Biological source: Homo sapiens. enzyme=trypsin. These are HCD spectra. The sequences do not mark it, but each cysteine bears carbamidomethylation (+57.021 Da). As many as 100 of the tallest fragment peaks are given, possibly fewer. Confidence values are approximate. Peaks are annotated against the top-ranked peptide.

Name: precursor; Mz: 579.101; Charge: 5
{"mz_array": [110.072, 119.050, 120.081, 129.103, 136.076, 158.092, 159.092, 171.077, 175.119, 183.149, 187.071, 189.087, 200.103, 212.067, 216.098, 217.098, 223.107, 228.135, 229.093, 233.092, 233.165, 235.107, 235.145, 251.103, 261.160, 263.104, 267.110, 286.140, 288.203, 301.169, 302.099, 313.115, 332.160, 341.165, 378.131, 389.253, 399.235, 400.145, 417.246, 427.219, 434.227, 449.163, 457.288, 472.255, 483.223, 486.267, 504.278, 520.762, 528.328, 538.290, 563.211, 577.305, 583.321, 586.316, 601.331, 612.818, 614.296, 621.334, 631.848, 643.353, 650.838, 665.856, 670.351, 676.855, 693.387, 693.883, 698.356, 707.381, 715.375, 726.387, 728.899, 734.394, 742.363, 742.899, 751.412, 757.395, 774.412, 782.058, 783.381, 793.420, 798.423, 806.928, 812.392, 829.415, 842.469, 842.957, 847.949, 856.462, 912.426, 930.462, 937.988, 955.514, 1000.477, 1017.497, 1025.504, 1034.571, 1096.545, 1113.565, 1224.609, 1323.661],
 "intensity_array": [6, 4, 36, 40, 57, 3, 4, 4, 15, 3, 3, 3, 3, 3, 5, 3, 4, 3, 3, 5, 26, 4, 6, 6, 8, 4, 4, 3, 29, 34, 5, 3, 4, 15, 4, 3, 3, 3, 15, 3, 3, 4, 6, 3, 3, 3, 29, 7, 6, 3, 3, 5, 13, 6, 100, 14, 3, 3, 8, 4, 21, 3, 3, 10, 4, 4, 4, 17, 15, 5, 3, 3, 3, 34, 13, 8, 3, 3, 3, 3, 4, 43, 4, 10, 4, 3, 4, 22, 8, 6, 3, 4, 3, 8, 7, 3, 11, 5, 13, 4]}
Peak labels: 175.119: y1 +R, 288.203: y2 +L, 417.246: y3 +E, 504.278: y4 +S, 601.331: y5 +P, 301.169: y5++, 715.375: y6 +N, 829.415: y7 +N, 930.462: y8 +T, 1017.497: y9 +S, 261.160: b2 +FI, 389.253: b3 +K, 1034.571: b9, 586.316: b10++ +H, 650.838: b11++ +E, 434.227: b11+++, 707.381: b12++ +L, 742.899: b13++ +A, 806.928: b14++ +Q, 538.290: b14+++, 856.462: b15++ +V, 937.988: b16++ +Y, 158.092: y1-NH3, 399.235: y3-H2O, 486.267: y4-H2O, 583.321: y5-H2O, 812.392: y7-NH3, 1000.477: y9-NH3, 235.145: b4-NH3++, 798.423: b14-NH3++, 847.949: b15-NH3++, 233.165: a2, 171.077: internal-ST-H2O, 189.087: internal-ST, 200.103: internal-AQ, 216.098: internal-TN, 223.107: internal-YS-CO, 228.135: internal-QV, 229.093: internal-NN, 233.092: internal-YS-H2O, 235.107: internal-AY, 251.103: internal-YS, 267.110: internal-HE, 427.219: internal-PSEL, 110.072: imm. H, 120.081: imm. F, 136.076: imm. Y
Best hit: FIKPLSNAYHELAQVYSTNNPSELR (almost certain, 99%)
Modified residues: none | Theoretical neutral mass: 2890.4614 Da | Backbone bonds with an ion: 18 of 24 | From protein: COP9 signalosome complex subunit 3 (COPS3, Q9UNS2) | Protein's organism: Homo sapiens